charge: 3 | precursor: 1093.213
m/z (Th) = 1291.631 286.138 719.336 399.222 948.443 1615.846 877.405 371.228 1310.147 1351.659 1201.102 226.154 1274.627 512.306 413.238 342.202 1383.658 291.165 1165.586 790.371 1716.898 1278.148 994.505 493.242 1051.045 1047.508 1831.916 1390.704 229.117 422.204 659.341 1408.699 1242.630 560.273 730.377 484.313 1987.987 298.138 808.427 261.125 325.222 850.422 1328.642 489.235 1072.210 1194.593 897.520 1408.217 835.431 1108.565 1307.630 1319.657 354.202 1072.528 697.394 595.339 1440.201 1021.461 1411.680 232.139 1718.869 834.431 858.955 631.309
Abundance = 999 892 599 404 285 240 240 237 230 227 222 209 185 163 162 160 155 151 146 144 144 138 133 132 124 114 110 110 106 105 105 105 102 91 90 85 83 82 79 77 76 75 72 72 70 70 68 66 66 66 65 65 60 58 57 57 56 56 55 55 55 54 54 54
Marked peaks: 291.165 y3; 422.204 y4; 493.242 y5; 719.336 y7; 790.371 y8; 1047.508 y11; 1194.593 y12; 1291.631 y13; 1390.704 y14; 1615.846 y16; 808.427 y16^2; 1716.898 y17; 858.955 y17^2; 1831.916 y18; 1987.987 y20; 994.505 y20^2; 1051.045 y21^2; 1108.565 y22^2; 1274.627 y25^2; 1310.147 y26^2; 1383.658 y27^2; 1440.201 y28^2; 286.138 b3; 399.222 b4; 512.306 b5; 659.341 b6; 730.377 b7; 877.405 b8; 948.443 b9; 1165.586 b22^2; 1201.102 b23^2; 1351.659 y27-CH4SO^2; 595.339 b6-CH4SO; 1319.657 b26-H2O^2; 371.228 a4; 484.313 a5; 226.154 internal-PK; 229.117 internal-DL; 261.125 internal-LM(+15.99); 298.138 internal-APE; 325.222 internal-PKV; 342.202 internal-DLL; 489.235 internal-DLLM(+15.99)
Top hit: AVDLLM(+15.99)AM(+15.99)ANDLGVDTPKVPFVASAPEAMSGK - 0.99
Mods: oxidation on M6 and oxidation on M8; Chemical formula: C142H233N35O47S3; Monoisotopic mass: 3276.6080 Da; Share of listed intensity explained: 84%; Bonds covered: 24 of 31; Source protein: Carbon monoxide dehydrogenase/acetyl-CoA synthase subunit beta (P27989); Position in protein: 556-587; Observed mass: 3276.617 Da

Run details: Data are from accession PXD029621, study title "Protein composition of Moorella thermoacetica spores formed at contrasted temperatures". This one is from Moorella thermoacetica ATCC 39073. Sample conditions: strain: ATCC 39073; material: spores; treatment: sporulation at 55 °C; medium: meat liver agar; extract: total spore protein extract. The proteins were cleaved with trypsin. Which instrument and fragmentation? Exactive Plus and HCD.